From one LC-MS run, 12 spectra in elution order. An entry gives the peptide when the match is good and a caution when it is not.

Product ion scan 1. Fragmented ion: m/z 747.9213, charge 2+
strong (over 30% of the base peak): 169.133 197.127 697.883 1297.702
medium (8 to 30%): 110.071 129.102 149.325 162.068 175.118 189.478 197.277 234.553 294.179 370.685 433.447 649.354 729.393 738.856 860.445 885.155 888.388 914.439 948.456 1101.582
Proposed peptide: VPPVIQPSASK[+114.0429]EK picked at isotope +1, probability 75%; alternatively VPPVIQPSASKEK[+114.0429] picked at isotope +1, probability 15%
Interpreted peaks, taking the likeliest candidate:
* 860.445 = y7+
* 1101.582 = y9+
* 1297.702 = y11+
* 649.354 = y11++
* 697.883 = y12++
* 197.127 = b2+
* 294.179 = b3+
* 129.102 = y1-H2O+
* 169.133 = a2+

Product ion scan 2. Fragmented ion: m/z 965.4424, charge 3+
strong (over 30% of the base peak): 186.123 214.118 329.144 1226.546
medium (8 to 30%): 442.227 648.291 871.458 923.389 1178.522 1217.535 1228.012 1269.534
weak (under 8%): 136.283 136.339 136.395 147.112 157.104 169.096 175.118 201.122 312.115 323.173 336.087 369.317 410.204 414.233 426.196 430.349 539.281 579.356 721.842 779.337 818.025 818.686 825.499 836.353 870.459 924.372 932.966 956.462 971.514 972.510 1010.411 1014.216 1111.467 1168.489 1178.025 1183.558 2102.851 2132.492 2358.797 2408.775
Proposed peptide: NVDLPPGASSSK[+114.0429]EEVTGTSSGMGGETER picked at isotope +1, probability 90%
Residues the ladder does not order: N1-V2, P6-V15, G23-E27
Interpreted peaks:
* 175.118 = y1+
* 648.291 = y6+
* 779.337 = y7+
* 836.353 = y8+
* 923.389 = y9+
* 1010.411 = y10+
* 1111.467 = y11+
* 1168.489 = y12+
* 1269.534 = y13+
* 1178.025 = y23++
* 1226.546 = y24++
* 214.118 = b2+
* 329.144 = b3+
* 442.227 = b4+
* 539.281 = b5+
* 1217.535 = y24-H2O++
* 312.115 = b3-NH3+
* 186.123 = a2+
* 414.233 = a4+
* 201.122 = internal-VT
* 323.173 = internal-PPGA
* 410.204 = internal-PPGAS
* 1178.522 = y23++ 13C

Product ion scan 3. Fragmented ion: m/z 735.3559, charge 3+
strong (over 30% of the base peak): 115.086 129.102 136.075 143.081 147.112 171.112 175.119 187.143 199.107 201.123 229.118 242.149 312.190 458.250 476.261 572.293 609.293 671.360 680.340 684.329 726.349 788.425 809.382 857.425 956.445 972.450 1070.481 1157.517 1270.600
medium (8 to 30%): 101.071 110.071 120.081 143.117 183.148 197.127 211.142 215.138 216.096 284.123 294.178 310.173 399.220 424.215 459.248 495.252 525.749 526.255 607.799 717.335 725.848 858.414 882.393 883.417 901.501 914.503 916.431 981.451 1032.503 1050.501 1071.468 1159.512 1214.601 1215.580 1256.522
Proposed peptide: AAVESQSDSIK[+114.0429]DGEVNPWR picked at isotope +2, probability 99%
Residues the ladder does not order: S5-I10, G13-E14, P17-W18
Interpreted peaks:
* 175.119 = y1+
* 458.250 = y3+
* 572.293 = y4+
* 671.360 = y5+
* 857.425 = y7+
* 972.450 = y8+
* 607.799 = y9++
* 916.431 = y15++
* 143.081 = b2+
* 242.149 = b3+
* 115.086 = a2+
* 101.071 = imm Q

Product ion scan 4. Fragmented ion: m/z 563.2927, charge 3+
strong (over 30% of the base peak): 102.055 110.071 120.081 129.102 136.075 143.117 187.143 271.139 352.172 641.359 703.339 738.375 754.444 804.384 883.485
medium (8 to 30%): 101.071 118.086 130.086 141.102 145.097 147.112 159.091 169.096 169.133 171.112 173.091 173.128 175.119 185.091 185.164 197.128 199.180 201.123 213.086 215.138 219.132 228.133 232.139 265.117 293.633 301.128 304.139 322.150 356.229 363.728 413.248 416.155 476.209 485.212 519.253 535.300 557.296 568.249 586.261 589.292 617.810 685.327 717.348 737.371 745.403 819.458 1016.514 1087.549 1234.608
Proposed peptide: LK[+114.0429]GLDIETPSHYTV picked at isotope +1, probability 99%
Residues the ladder does not order: L1-K2, L4-D5, P9-S10, H11-Y12
Interpreted peaks:
* 118.086 = y1+
* 219.132 = y2+
* 519.253 = y4+
* 703.339 = y6+
* 352.172 = y6++
* 804.384 = y7+
* 356.229 = b2+
* 413.248 = b3+
* 641.359 = b5+
* 754.444 = b6+
* 883.485 = b7+
* 201.123 = y2-H2O+
* 685.327 = y6-H2O+
* 304.139 = internal-PSH-H2O
* 322.150 = internal-PSH
* 485.212 = internal-PSHY
* 586.261 = internal-PSHYT
* 102.055 = imm E
* 110.071 = imm H
* 136.075 = imm Y

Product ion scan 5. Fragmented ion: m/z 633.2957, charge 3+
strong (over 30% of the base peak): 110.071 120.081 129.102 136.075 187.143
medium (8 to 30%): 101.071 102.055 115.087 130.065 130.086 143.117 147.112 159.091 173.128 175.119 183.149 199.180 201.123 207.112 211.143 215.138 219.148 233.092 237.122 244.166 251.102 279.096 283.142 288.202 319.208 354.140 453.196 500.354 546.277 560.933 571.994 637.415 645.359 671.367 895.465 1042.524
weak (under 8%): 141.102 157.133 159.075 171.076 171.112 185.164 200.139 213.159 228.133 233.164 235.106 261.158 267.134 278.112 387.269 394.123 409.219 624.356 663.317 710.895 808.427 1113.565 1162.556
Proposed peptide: YDYDLNAFSYK[+114.0429]DLR picked at isotope +1, probability 85%; alternatively YDYDLN[+0.9840]AFSYK[+114.0429]DLR, probability 10%
Residues the ladder does not order: Y1-D2, Y3-N6, K11-D12
Interpreted peaks, taking the likeliest candidate:
* 175.119 = y1+
* 288.202 = y2+
* 645.359 = y4+
* 808.427 = y5+
* 895.465 = y6+
* 1042.524 = y7+
* 1113.565 = y8+
* 279.096 = b2+
* 251.102 = a2+
* 394.123 = internal-DYD
* 120.081 = imm F
* 136.075 = imm Y

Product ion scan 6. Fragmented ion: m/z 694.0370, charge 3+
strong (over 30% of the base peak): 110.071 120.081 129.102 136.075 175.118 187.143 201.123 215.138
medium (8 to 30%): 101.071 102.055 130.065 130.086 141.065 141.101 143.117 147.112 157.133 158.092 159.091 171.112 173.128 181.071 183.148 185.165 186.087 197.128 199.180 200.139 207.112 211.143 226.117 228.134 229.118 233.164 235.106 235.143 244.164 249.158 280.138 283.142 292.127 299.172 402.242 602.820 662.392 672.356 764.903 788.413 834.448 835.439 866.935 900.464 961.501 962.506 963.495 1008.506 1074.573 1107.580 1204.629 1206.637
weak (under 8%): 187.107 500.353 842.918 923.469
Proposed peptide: NALYQATIK[+114.0429]QGDFLLNR picked at isotope +1, probability 98%
Residues the ladder does not order: N1-A2, Y4-I8, G11-D12, F13-L14, L15-N16
Interpreted peaks:
* 175.118 = y1+
* 402.242 = y3+
* 662.392 = y5+
* 834.448 = y7+
* 962.506 = y8+
* 1204.629 = y9+
* 602.820 = y9++
* 186.087 = b2+
* 299.172 = b3+
* 158.092 = a2+
* 101.071 = imm Q
* 120.081 = imm F
* 136.075 = imm Y

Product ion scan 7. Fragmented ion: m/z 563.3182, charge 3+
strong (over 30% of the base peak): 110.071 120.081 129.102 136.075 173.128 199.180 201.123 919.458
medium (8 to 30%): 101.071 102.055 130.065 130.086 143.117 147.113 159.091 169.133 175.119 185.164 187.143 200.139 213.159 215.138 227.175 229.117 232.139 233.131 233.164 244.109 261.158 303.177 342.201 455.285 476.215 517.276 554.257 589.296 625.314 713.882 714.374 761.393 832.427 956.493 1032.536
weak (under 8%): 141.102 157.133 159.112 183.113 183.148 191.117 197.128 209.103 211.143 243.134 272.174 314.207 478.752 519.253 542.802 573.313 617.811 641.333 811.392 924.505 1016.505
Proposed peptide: SLLVELISAK[+114.0429]TDQR picked at isotope +1, probability 99%
Residues the ladder does not order: S1-L2, V4-E5, T11-D12
Interpreted peaks:
* 175.119 = y1+
* 303.177 = y2+
* 519.253 = y4+
* 761.393 = y5+
* 832.427 = y6+
* 919.458 = y7+
* 1032.536 = y8+
* 573.313 = y9++
* 201.123 = b2+
* 314.207 = b3+
* 183.113 = b2-H2O+
* 173.128 = a2+
* 342.201 = internal-LVE
* 455.285 = internal-LLVE
* 101.071 = imm Q
* 102.055 = imm E

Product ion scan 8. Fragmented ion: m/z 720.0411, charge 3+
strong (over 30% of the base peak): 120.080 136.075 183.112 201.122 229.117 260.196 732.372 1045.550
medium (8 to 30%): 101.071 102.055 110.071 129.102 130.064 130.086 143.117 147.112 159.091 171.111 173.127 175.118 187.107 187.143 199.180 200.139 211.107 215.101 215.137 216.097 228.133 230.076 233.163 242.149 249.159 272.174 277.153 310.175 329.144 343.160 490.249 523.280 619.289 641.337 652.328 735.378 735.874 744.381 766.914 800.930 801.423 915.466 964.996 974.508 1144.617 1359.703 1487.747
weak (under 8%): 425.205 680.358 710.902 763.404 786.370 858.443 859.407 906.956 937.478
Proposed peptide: EVVDNIQSQVAK[+114.0429]IEDDLK picked at isotope +1, probability 99%
Residues the ladder does not order: E1-V2, D4-N5, S8-Q9
Interpreted peaks:
* 147.112 = y1+
* 260.196 = y2+
* 490.249 = y4+
* 619.289 = y5+
* 732.372 = y6+
* 974.508 = y7+
* 1045.550 = y8+
* 523.280 = y8++
* 1144.617 = y9+
* 1359.703 = y11+
* 680.358 = y11++
* 1487.747 = y12+
* 744.381 = y12++
* 800.930 = y13++
* 915.466 = y15++
* 964.996 = y16++
* 229.117 = b2+
* 129.102 = y1-H2O+
* 130.086 = y1-NH3+
* 735.378 = y12-H2O++
* 735.874 = y12-NH3++
* 906.956 = y15-NH3++
* 211.107 = b2-H2O+
* 310.175 = b3-H2O+
* 425.205 = b4-H2O+
* 652.328 = b6-H2O+
* 102.055 = a1+
* 201.122 = a2+
* 143.117 = internal-VA-CO
* 171.111 = internal-VA
* 187.107 = internal-VD-CO
* 200.139 = internal-NI-CO
* 215.101 = internal-VD
* 216.097 = internal-QS
* 228.133 = internal-NI
* 230.076 = internal-DN
* 242.149 = internal-IQ
* 329.144 = internal-VDN
* 343.160 = internal-DNI
* 101.071 = imm Q

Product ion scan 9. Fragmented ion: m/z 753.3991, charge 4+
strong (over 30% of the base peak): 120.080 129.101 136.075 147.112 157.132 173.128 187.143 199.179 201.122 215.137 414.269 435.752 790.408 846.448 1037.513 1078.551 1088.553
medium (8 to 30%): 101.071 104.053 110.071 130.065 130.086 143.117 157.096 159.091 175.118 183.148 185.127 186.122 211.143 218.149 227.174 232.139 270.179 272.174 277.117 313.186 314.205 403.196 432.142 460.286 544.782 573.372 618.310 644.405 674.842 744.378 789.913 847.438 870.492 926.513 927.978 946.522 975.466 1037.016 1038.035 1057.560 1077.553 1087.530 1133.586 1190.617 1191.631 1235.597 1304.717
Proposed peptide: VTGMLLEMDQTEVLHLLESPEALK[+114.0429]AK picked at isotope +1, probability 90%
Residues the ladder does not order: V1-T2, G3-E7, M8-Q10, T11-S19, P20-E21
Interpreted peaks:
* 147.112 = y1+
* 218.149 = y2+
* 460.286 = y3+
* 573.372 = y4+
* 644.405 = y5+
* 870.492 = y7+
* 435.752 = y7++
* 946.522 = y16++
* 1133.586 = y19++
* 201.122 = b2+
* 129.101 = y1-H2O+
* 130.086 = y1-NH3+
* 173.128 = a2+
* 403.196 = internal-TGML
* 101.071 = imm Q
* 104.053 = imm M
* 110.071 = imm H

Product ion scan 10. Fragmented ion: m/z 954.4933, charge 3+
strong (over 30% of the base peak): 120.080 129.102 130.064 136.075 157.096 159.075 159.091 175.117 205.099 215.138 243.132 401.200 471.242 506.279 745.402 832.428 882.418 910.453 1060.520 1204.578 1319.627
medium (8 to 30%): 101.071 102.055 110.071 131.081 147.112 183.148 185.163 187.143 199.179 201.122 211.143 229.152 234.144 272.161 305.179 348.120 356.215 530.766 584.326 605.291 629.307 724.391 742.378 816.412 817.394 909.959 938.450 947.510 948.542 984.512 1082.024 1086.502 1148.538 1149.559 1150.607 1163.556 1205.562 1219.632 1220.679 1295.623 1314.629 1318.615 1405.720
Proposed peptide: SALELDLLEIMAK[+114.0429]NGSPMSPTEIASK picked at isotope +2, probability 98%
Residues the ladder does not order: S1-A2, L5-D6, L8-E9, I10-M11, A12-K13, G15-S16, P17-M18, P20-I23
Interpreted peaks:
* 147.112 = y1+
* 234.144 = y2+
* 305.179 = y3+
* 745.402 = y7+
* 832.428 = y8+
* 1060.520 = y10+
* 530.766 = y10++
* 1204.578 = y12+
* 1318.615 = y13+
* 816.412 = y15++
* 938.450 = y17++
* 159.075 = b2+
* 272.161 = b3+
* 401.200 = b4+
* 629.307 = b6+
* 742.378 = b7+
* 984.512 = b9+
* 129.102 = y1-H2O+
* 201.122 = y4-NH3++
* 724.391 = b7-H2O+
* 1148.538 = b21-NH3++
* 131.081 = a2+
* 356.215 = internal-LEL
* 471.242 = internal-LELD
* 102.055 = imm E
* 1319.627 = y13+ 13C

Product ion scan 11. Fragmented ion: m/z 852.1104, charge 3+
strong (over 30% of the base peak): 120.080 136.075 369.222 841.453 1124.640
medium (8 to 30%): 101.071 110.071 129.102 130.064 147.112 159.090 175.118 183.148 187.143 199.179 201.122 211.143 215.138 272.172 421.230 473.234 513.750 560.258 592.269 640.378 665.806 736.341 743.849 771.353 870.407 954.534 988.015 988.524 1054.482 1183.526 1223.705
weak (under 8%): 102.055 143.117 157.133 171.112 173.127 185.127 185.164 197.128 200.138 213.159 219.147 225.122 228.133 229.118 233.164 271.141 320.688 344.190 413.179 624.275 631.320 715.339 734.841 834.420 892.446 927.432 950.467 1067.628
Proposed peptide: TK[+114.0429]ESPGGPWEFVGLLPLFDPPR picked at isotope +1, probability 99%
Residues the ladder does not order: T1-K2, P5-G7, P8-W9, P16-L17, F18-D19
Interpreted peaks:
* 175.118 = y1+
* 272.172 = y2+
* 369.222 = y3+
* 631.320 = y5+
* 841.453 = y7+
* 421.230 = y7++
* 954.534 = y8+
* 1067.628 = y9+
* 1124.640 = y10+
* 1223.705 = y11+
* 344.190 = b2+
* 473.234 = b3+
* 560.258 = b4+
* 771.353 = b7+
* 1054.482 = b9+
* 1183.526 = b10+
* 592.269 = b10++
* 665.806 = b11++
* 715.339 = b12++
* 743.849 = b13++
* 988.524 = y18-H2O++
* 734.841 = b13-H2O++
* 143.117 = internal-GL-CO
* 171.112 = internal-GL
* 183.148 = internal-LP-CO
* 211.143 = internal-LP
* 413.179 = internal-PWE
* 624.275 = internal-PGGPWE
* 102.055 = imm E
* 120.080 = imm F
* 159.090 = imm W

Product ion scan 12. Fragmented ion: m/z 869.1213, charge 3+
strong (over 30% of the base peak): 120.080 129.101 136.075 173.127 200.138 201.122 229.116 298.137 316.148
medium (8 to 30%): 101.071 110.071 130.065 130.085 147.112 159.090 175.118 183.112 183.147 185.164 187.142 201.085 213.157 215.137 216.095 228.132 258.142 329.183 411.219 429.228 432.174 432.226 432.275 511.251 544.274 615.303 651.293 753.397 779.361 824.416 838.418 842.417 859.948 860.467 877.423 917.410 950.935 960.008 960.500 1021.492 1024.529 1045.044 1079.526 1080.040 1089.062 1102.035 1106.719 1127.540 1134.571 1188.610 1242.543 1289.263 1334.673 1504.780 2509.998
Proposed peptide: DLSLQEAETIAVSILK[+114.0429]QVM[+15.9949]EEK picked at isotope +1, probability 99%
Residues the ladder does not order: D1-L2, A7-E8, T9-I10, A11-V12, S13-I14, V18-E21
Interpreted peaks:
* 147.112 = y1+
* 651.293 = y5+
* 779.361 = y6+
* 1021.492 = y7+
* 511.251 = y7++
* 1134.571 = y8+
* 1334.673 = y10+
* 1504.780 = y12+
* 859.948 = y14++
* 960.008 = y16++
* 1024.529 = y17++
* 1188.610 = y20++
* 229.116 = b2+
* 316.148 = b3+
* 429.228 = b4+
* 129.101 = y1-H2O+
* 130.085 = y1-NH3+
* 258.142 = y2-H2O+
* 130.065 = y2-NH3++
* 1079.526 = y18-H2O++
* 1080.040 = y18-NH3++
* 298.137 = b3-H2O+
* 411.219 = b4-H2O+
* 201.122 = a2+
* 101.071 = imm Q

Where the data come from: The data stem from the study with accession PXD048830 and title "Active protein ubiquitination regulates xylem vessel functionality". The sample was sourced from Arabidopsis thaliana. The sample: material: seedling; treatment: dexamethasone (DEX); dose: 10 uM; time: 6 h; medium: Murashige and Skoog medium; extract: ubiquitin remnant (K-ε-GG) peptide immunoprecipitation. Digested with trypsin. Mass spectrometer: Q Exactive Plus. Fragmentation method: HCD.